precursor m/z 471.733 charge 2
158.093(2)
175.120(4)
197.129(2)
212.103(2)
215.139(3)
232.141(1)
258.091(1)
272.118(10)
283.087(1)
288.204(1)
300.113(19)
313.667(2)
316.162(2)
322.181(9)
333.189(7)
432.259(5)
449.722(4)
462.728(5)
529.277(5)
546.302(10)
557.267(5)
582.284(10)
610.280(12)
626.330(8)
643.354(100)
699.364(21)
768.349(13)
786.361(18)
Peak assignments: 175.120 [y1 +R], 232.141 [y2 +G], 333.189 [y3 +T], 432.259 [y4 +V], 546.302 [y5 +N], 643.354 [y6 +P], 322.181 [y6 2+], 300.113 [b2 +C(+39.99)R], 610.280 [b5 +PNV], 768.349 [b7 +TG], 158.093 [y1-NH3], 316.162 [y3-NH3], 529.277 [y5-NH3], 626.330 [y6-NH3], 313.667 [y6-NH3 2+], 283.087 [b2-NH3], 272.118 [a2], 582.284 [a5], 462.728 [precursor-H2O 2+], 212.103 [int. PN]
Putative IDs:
  C(+39.99)RPNVTGR | 0.75
  something else | 0.25

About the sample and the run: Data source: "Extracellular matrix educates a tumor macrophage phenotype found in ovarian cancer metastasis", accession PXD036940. In terms of species, the sample is from Homo sapiens. Experimental condition: clinical group: ovarian cancer metastasis; extract: ECM enrichment, urea solubilization, trypsin digest. Enzymatic digestion was performed using trypsin. The experiment used Q Exactive as its mass spectrometer.